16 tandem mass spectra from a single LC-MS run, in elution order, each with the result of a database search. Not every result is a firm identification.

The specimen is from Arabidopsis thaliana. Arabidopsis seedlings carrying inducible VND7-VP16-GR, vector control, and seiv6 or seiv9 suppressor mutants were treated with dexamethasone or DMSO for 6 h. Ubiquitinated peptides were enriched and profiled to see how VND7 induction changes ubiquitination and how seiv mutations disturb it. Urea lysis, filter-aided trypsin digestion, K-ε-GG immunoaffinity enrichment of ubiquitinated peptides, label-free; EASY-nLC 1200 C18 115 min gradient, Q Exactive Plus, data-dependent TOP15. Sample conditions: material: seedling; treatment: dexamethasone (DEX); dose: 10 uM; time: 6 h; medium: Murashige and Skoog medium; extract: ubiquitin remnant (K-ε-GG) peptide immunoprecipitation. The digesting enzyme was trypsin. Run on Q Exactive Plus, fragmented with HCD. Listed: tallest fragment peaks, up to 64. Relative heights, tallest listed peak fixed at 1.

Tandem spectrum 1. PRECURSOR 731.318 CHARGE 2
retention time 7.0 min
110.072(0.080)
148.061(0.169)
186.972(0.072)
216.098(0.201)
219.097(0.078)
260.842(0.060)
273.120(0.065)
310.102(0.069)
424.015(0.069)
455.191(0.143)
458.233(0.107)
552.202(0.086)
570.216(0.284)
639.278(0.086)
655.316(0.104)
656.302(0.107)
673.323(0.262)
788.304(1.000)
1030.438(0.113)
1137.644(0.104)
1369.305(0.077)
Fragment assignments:
148.06,y(1) +E
219.10,y(2) +A
788.30,y(9)
1030.44,y(10) +K(gg)
216.10,b(2) +TN
273.12,b(3) +G
673.32,b(6) +SAK(gg)
655.32,b(6)-H2O
656.30,b(6)-NH3
455.19,PGAGGD internal
458.23,GSAK(gg) internal
Best match: TNGSAK(gg)PGAGGDDAE via the M+1 peak (90%)
Calculated monoisotopic mass: 1459.6175 Da
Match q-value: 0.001

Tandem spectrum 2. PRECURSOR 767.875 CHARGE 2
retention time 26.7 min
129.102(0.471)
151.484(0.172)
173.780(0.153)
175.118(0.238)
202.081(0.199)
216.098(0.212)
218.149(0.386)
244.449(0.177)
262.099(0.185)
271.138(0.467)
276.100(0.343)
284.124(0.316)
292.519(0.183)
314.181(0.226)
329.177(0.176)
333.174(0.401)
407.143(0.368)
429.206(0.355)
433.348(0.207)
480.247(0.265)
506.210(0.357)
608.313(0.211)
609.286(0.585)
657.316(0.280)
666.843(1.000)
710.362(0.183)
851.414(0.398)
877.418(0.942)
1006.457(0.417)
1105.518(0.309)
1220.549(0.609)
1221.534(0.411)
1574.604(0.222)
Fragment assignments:
175.12,y(1) +R
608.31,y(5)
877.42,y(8) +GPD
1006.46,y(9) +E
1105.52,y(10) +V
1220.55,y(11) +D
314.18,b(2) +AK(gg)
429.21,b(3) +D
657.32,b(5) +VE
284.12,EGP internal
Best match: AK(gg)DVEGPDGFQTR via the M+1 peak (99%)
Calculated monoisotopic mass: 1532.7219 Da
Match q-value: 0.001

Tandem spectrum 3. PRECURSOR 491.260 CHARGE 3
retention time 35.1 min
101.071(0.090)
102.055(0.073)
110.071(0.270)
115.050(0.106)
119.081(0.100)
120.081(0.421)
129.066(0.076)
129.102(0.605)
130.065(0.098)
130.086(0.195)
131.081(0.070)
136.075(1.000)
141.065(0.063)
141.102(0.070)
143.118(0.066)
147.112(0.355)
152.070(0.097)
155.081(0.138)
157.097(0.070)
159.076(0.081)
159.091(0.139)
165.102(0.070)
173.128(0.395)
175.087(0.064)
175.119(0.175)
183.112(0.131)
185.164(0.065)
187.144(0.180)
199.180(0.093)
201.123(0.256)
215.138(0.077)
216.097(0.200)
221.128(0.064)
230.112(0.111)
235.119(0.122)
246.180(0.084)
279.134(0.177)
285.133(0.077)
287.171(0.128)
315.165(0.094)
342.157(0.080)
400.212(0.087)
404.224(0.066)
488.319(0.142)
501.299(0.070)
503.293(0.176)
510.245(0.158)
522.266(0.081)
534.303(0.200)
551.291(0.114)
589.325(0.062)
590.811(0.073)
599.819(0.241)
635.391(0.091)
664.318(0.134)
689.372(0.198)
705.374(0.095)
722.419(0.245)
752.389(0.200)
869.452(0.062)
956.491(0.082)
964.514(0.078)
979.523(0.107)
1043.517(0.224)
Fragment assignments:
147.11,y(1) +K
246.18,y(2) +V
488.32,y(3) +K(gg)
635.39,y(4) +F
722.42,y(5) +S
869.45,y(6) +M(ox)
956.49,y(7) +S
1043.52,y(8) +S
522.27,y(8) 2+
201.12,b(2) +IS
129.10,y(1)-H2O
130.09,y(1)-NH3
979.52,y(8)-CH4SO
183.11,b(2)-H2O
173.13,a(2)
216.10,SAG internal
315.17,SAGV internal
120.08,F immonium
Best match: ISAGVSSM(ox)SFK(gg)VK via the M+1 peak (99%)
Calculated monoisotopic mass: 1469.7548 Da
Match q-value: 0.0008

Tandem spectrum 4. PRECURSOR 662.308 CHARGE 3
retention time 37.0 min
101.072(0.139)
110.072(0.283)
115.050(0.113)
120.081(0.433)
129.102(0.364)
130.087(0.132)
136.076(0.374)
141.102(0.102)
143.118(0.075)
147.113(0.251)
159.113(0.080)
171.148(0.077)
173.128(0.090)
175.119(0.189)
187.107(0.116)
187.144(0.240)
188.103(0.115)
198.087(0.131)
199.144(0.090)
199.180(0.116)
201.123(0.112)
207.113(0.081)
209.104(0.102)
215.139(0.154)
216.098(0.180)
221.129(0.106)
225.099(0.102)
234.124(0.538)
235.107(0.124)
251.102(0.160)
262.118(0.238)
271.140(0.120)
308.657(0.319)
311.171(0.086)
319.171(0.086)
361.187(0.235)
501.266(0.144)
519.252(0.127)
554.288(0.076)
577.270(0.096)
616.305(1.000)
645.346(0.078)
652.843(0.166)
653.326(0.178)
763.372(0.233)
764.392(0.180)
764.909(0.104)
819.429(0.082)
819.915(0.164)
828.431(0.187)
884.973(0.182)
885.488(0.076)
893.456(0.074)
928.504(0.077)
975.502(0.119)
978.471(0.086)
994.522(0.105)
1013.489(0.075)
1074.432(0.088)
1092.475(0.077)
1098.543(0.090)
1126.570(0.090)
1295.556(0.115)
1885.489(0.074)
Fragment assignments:
175.12,y(1) +R
319.17,y(3) +SG
519.25,y(5) +AE
616.31,y(6) +P
308.66,y(6) 2+
763.37,y(7) +F
978.47,y(9) +SQ
1295.56,y(12) +DSN(deam)
262.12,b(2) +NF
361.19,b(3) +V
216.10,y(4)-NH3 2+
234.12,a(2)
101.07,Q immonium
120.08,F immonium
Best match: NFVSK(gg)DSN(deam)SQFPAESGR (70%) or NFVSK(gg)DSNSQFPAESGR via the M+1 peak (15%)
The 1 Da shift has two readings: isotope or deamidation.

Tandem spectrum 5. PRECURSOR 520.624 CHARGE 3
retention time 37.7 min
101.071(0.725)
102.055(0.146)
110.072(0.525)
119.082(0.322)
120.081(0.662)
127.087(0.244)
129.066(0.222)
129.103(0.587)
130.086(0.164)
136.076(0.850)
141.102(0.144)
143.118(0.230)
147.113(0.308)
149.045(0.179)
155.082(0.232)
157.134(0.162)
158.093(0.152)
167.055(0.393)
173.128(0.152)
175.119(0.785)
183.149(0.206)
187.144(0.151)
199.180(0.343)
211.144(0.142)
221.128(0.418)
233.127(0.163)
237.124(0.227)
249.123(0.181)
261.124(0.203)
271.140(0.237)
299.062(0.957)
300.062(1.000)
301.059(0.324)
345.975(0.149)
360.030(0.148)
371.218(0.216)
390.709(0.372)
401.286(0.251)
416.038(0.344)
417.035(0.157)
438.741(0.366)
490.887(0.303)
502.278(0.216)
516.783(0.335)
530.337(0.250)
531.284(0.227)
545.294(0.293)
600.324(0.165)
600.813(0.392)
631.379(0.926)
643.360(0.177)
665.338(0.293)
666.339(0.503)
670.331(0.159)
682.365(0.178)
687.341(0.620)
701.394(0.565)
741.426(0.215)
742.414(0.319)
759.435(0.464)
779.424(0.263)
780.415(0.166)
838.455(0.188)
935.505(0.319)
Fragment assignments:
175.12,y(1) +R
401.29,y(3) +LI
530.34,y(4) +E
631.38,y(5) +T
759.44,y(6) +Q
687.34,b(6)
158.09,y(1)-NH3
741.43,y(6)-H2O
742.41,y(6)-NH3
371.22,y(6)-H2O 2+
249.12,b(4)-H2O 2+
101.07,Q immonium
102.06,E immonium
Best match: TK(gg)NGTALQTELIR via the M+1 peak (99%)
Calculated monoisotopic mass: 1557.8475 Da
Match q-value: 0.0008

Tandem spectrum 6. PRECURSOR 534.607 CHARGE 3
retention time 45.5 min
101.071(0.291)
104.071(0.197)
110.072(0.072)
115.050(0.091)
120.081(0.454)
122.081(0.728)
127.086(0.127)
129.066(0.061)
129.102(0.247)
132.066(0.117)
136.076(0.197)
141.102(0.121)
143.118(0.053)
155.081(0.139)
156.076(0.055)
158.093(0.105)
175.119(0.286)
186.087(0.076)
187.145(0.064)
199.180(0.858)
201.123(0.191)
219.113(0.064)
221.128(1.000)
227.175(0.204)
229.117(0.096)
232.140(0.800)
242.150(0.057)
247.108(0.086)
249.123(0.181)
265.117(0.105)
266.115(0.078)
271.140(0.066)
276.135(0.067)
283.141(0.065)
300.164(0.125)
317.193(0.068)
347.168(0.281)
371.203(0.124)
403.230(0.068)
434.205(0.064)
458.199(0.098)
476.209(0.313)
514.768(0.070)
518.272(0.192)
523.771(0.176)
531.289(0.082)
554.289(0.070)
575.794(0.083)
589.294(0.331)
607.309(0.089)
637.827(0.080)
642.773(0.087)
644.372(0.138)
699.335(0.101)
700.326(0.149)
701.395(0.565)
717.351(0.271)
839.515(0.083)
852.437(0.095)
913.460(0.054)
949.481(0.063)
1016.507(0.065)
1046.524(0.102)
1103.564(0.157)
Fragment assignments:
403.23,y(4)
531.29,y(5) +Q
699.34,b(15) 2+
129.10,y(1)-H2O
101.07,Q immonium
Best match: AK(gg)DAAAAAGASAQQAGK via the M+1 peak (50%)

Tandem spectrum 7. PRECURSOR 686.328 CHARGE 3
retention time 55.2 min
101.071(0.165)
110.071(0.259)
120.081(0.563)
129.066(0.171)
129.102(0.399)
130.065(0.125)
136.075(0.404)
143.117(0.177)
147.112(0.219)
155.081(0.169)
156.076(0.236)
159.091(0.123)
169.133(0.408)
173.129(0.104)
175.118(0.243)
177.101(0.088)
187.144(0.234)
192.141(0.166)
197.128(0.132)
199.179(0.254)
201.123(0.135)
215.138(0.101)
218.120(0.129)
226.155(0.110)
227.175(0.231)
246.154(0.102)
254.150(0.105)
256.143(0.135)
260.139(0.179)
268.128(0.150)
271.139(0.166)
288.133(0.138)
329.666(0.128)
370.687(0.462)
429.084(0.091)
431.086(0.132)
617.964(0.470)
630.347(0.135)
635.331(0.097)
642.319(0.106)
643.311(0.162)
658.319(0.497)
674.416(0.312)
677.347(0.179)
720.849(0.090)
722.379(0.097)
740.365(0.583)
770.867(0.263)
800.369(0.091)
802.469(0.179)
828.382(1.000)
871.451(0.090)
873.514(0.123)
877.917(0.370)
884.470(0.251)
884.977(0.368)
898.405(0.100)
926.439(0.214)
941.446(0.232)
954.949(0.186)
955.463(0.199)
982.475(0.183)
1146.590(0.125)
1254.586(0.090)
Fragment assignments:
175.12,y(1) +R
677.35,y(4) +MK(gg)E
770.87,y(12) 2+
828.38,y(13) 2+ +D
877.92,y(14) 2+ +V
926.44,y(15) 2+ +P
617.96,y(15) 3+
954.95,y(16) 2+ +G
177.10,a(2)
254.15,GPV internal
120.08,F immonium
Best match: FGPVDTSRPGMFSMK(gg)ER via the M+1 peak (90%)
Calculated monoisotopic mass: 2054.9666 Da
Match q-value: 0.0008

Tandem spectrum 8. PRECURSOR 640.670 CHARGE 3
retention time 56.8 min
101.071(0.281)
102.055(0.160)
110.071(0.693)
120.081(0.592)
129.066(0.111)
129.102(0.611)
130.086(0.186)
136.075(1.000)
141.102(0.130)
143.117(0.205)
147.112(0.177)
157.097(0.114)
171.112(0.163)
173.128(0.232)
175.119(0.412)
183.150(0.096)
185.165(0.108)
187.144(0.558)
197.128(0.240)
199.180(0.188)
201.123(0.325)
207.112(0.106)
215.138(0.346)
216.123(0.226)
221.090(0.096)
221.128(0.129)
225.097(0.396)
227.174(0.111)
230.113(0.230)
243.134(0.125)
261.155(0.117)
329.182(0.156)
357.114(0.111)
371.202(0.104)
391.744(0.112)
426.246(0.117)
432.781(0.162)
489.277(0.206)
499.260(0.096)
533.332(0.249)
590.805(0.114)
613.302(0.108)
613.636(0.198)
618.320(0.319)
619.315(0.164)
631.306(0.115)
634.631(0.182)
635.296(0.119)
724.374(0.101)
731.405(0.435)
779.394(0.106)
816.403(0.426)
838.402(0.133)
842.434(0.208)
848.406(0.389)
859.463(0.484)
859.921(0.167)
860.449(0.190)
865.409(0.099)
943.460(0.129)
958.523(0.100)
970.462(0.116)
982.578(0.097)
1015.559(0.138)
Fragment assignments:
175.12,y(1) +R
489.28,y(4) +NTV
618.32,y(5) +E
731.41,y(6) +L
859.46,y(7) +Q
958.52,y(8) +V
1015.56,y(9) +G
243.13,b(2) +EI
371.20,b(6) 2+
842.43,y(7)-NH3
943.46,b(8)-H2O
102.06,a(1)
215.14,a(2)
499.26,K(gg)GAQ internal
101.07,Q immonium
136.08,Y immonium
Best match: EIK(gg)GAQYGVQLENTVR via the M+1 peak (98%)
Calculated monoisotopic mass: 1917.9908 Da
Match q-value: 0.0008

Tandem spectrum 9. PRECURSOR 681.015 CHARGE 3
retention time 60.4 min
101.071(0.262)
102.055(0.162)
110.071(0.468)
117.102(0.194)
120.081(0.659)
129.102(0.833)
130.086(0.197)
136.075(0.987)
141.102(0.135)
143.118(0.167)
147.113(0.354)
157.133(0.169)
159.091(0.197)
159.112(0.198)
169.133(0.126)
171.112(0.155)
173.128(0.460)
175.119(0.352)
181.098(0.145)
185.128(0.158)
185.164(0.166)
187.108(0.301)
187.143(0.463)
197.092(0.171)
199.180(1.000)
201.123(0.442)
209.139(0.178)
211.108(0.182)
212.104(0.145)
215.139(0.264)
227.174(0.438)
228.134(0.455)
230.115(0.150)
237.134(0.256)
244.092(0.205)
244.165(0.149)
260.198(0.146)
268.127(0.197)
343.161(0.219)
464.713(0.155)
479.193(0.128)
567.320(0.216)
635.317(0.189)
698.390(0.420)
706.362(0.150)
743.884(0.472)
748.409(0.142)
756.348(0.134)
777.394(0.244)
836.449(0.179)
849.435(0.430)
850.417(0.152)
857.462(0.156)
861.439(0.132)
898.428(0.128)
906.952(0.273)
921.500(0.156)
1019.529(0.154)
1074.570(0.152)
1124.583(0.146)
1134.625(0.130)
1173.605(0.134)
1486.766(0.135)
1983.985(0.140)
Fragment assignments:
175.12,y(1) +R
635.32,y(5)
777.39,y(7) +AA
1019.53,y(8) +K(gg)
1486.77,y(12)
743.88,y(12) 2+
849.44,y(14) 2+ +PN
906.95,y(15) 2+ +D
228.13,b(2) +VQ
343.16,b(3) +D
898.43,y(15)-NH3 2+
211.11,b(2)-NH3
101.07,Q immonium
102.06,E immonium
Best match: VQDPNPELQK(gg)AALESMR via the M+1 peak (99%)
Calculated monoisotopic mass: 2039.0106 Da
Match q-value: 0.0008

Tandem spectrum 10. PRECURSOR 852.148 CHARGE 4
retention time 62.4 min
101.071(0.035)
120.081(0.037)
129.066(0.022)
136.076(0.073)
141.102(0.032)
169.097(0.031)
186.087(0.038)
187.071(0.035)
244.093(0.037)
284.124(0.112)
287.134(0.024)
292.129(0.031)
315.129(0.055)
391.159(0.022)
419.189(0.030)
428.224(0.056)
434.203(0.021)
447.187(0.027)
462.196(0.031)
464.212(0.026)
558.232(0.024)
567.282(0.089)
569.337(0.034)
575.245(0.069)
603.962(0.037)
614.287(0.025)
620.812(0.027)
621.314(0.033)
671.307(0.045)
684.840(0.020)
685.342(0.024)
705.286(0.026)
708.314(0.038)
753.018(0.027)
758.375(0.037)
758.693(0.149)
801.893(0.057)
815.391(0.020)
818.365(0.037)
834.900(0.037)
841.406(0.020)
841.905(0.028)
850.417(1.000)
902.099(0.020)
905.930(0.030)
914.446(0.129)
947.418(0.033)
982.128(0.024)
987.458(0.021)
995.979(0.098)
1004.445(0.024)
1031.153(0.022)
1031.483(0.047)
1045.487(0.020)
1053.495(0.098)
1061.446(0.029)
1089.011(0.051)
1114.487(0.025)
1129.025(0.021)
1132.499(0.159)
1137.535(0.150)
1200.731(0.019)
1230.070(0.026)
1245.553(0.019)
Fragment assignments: none made
Best match: unknown

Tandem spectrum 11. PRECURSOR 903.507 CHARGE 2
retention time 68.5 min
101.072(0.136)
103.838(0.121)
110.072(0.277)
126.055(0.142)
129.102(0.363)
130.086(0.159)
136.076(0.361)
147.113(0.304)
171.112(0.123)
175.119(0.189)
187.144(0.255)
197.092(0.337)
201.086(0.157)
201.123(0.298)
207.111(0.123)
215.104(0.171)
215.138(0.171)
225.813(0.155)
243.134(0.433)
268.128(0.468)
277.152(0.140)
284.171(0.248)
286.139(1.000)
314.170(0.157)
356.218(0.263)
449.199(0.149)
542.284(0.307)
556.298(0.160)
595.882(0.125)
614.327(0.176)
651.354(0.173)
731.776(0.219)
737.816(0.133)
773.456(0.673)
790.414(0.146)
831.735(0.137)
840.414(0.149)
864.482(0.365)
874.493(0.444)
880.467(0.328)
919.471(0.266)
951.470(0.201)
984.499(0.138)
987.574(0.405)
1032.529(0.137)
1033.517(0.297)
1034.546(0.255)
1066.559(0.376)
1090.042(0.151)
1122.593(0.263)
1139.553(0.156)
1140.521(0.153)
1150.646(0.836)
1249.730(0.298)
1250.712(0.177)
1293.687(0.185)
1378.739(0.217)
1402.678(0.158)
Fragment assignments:
147.11,y(1) +K
773.46,y(6)
874.49,y(7) +T
987.57,y(8) +L
1150.65,y(9) +Y
1249.73,y(10) +V
1378.74,y(11) +E
243.13,b(2) +LE
356.22,b(3) +L
556.30,b(5) +AE
129.10,y(1)-H2O
130.09,y(1)-NH3
215.14,a(2)
268.13,TPS-H2O internal
286.14,TPS internal
314.17,ELA internal
136.08,Y immonium
Best match: LELAEVYLTPSK(gg)TVK via the M+1 peak (99%)
Calculated monoisotopic mass: 1803.9982 Da
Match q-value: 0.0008

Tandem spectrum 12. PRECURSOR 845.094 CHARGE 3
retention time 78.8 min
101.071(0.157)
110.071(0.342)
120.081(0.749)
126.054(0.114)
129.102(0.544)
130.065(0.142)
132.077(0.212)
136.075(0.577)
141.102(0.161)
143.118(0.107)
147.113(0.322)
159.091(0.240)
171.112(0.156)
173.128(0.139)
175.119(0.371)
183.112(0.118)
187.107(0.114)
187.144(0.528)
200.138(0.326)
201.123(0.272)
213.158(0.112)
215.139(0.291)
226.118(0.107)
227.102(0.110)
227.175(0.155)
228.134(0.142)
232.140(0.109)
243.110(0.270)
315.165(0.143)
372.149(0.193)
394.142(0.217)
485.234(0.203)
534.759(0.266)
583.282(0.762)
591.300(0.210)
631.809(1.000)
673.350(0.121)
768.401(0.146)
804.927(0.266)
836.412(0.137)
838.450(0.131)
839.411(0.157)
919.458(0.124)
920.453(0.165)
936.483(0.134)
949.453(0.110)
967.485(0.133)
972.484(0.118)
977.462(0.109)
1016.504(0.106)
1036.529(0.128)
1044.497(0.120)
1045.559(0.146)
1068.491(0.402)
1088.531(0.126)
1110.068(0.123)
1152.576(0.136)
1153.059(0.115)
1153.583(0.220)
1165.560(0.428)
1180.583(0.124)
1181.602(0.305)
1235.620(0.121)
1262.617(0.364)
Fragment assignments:
175.12,y(1) +R
1068.49,y(9)
534.76,y(9) 2+
1165.56,y(10) +P
583.28,y(10) 2+
1262.62,y(11) +P
631.81,y(11) 2+
243.11,b(2) +NQ
372.15,b(3) +E
485.23,b(4) +L
1152.58,b(9)-NH3
101.07,Q immonium
120.08,F immonium
136.08,Y immonium
1153.58,b(9)-NH3 M+1
Best match: NQELIK(gg)ELSTPPPGSNDLYFR via the M+1 peak (90%)
Calculated monoisotopic mass: 2531.2656 Da
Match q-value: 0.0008

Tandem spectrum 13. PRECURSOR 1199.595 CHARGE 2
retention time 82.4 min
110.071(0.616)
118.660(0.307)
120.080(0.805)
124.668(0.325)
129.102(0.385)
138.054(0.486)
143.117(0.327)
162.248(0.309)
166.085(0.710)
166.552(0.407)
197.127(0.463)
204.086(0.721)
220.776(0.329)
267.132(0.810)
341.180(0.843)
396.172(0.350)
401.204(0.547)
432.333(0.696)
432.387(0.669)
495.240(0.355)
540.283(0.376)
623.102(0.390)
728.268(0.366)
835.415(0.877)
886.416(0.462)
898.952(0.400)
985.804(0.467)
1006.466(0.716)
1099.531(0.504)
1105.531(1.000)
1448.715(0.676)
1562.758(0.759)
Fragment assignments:
166.09,y(1) +F
267.13,y(2) +T
396.17,y(3) +E
495.24,y(4) +V
835.42,y(8)
1006.47,b(9)
1105.53,b(10) +V
1448.72,b(13) +TEL
1562.76,b(14) +N
341.18,PTAA internal
120.08,F immonium
Best match: FAAMK(gg)NASAVTELNPTAAVETF via the M+1 peak (90%)
Calculated monoisotopic mass: 2396.1682 Da
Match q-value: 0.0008

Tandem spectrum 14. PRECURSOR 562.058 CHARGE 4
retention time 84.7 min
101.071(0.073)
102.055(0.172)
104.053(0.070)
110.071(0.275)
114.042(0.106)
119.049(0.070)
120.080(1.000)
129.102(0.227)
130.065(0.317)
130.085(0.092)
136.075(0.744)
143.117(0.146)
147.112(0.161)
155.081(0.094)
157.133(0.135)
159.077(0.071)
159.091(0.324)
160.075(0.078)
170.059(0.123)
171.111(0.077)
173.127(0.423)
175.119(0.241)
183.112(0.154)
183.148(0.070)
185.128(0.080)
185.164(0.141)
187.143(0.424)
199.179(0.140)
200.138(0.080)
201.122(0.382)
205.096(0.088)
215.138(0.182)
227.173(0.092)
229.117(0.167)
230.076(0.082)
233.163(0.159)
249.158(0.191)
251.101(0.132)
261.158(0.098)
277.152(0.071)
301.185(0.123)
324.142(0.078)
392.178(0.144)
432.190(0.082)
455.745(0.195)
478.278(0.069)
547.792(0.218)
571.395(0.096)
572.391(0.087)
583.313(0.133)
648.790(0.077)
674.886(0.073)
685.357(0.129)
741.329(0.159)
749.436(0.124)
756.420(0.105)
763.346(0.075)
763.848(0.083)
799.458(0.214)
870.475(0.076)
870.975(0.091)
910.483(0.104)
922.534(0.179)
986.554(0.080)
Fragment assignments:
147.11,y(1) +K
301.19,y(3) +PG
799.46,y(8)
674.89,y(12) 2+
756.42,y(13) 2+ +Y
870.48,y(15) 2+ +DL
229.12,b(2) +LD
392.18,b(3) +Y
129.10,y(1)-H2O
130.09,y(1)-NH3
201.12,a(2)
110.07,H immonium
136.08,Y immonium
159.09,W immonium
870.98,y(15) 2+ M+1
Best match: LDYLDLYLIHWPVSSKPGK via the M+1 peak (45%) or LDYLDLYIIHWPVSSKPGK via the M+1 peak (45%)
Mass alone cannot separate the I and L versions.

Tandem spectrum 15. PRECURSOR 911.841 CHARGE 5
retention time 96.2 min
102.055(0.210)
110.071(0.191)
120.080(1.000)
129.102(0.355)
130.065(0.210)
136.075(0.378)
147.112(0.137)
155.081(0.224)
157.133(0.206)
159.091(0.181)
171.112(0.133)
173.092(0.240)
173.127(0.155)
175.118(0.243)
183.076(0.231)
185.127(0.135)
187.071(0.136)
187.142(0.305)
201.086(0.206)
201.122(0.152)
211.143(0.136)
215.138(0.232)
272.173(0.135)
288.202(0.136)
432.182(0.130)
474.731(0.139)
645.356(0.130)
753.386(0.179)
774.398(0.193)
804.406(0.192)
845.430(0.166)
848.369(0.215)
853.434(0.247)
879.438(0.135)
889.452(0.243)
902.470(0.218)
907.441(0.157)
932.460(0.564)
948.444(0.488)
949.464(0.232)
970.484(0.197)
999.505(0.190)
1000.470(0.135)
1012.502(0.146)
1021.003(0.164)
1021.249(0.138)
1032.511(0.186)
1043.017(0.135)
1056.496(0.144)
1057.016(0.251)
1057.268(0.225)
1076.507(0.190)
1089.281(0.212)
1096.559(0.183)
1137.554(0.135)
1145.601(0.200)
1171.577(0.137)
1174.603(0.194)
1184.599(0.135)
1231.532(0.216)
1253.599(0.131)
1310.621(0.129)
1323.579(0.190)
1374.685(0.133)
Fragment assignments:
175.12,y(1) +R
288.20,y(2) +L
645.36,y(5) +EEV
774.40,y(6) +E
845.43,y(7) +A
932.46,y(8) +S
1174.60,y(9) +K(gg)
753.39,y(12) 2+ +MSL
853.43,y(14) 2+ +VT
201.09,b(2) +EA
183.08,b(2)-H2O
1231.53,b(22)-H2O 2+
1323.58,b(24)-H2O 2+
102.06,a(1)
173.09,a(2)
110.07,H immonium
Best match: EAEGSSNPLLEERPLHMEDDDDIAIAVTMSLK(gg)SAEEEVLR via the M+2 peak (85%) or EAEGSSN(deam)PLLEERPLHMEDDDDIAIAVTMSLK(gg)SAEEEVLR via the M+1 peak (5%)
The 1 Da shift has two readings: isotope or deamidation.
Calculated monoisotopic mass: 4552.1585 Da
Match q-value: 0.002

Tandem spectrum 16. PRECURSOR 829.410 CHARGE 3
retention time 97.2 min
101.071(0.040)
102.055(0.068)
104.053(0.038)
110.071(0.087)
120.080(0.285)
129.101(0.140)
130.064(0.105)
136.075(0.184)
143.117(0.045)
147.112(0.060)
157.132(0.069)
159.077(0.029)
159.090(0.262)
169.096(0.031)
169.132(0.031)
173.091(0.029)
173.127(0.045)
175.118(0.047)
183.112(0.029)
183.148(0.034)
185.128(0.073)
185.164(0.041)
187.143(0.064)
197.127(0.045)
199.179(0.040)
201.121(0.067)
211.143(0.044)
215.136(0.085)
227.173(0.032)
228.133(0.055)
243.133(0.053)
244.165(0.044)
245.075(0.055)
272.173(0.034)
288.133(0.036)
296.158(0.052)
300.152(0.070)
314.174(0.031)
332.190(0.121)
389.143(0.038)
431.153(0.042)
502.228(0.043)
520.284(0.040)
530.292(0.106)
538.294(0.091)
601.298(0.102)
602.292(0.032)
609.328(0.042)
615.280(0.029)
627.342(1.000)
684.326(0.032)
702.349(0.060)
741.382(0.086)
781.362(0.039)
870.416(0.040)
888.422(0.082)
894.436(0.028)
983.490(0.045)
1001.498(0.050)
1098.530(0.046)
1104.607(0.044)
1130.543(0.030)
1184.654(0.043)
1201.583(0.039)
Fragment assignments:
332.19,y(2) +K(gg)A
530.29,y(4) +PT
627.34,y(5) +P
314.17,y(5) 2+
741.38,y(6) +N
1098.53,y(9) +DEL
185.13,b(2) +LA
300.15,b(3) +D
502.23,b(5) +AM
601.30,b(6) +V
702.35,b(7) +T
888.42,b(8) +W
1001.50,b(9) +I
1130.54,b(10) +E
1201.58,b(11) +A
609.33,y(5)-H2O
684.33,b(7)-H2O
870.42,b(8)-H2O
983.49,b(9)-H2O
157.13,a(2)
173.13,VT-CO internal
183.11,VT-H2O internal
201.12,VT internal
215.14,IE-CO internal
228.13,LN internal
243.13,IE internal
245.08,DE internal
288.13,TW internal
296.16,PPT internal
389.14,ADAM internal
431.15,WDE internal
538.29,PPTK(gg) internal
102.06,E immonium
104.05,M immonium
159.09,W immonium
Best match: LADAMVTWIEAWDELNPPTK(gg)A via the M+1 peak (95%)
Calculated monoisotopic mass: 2484.1995 Da
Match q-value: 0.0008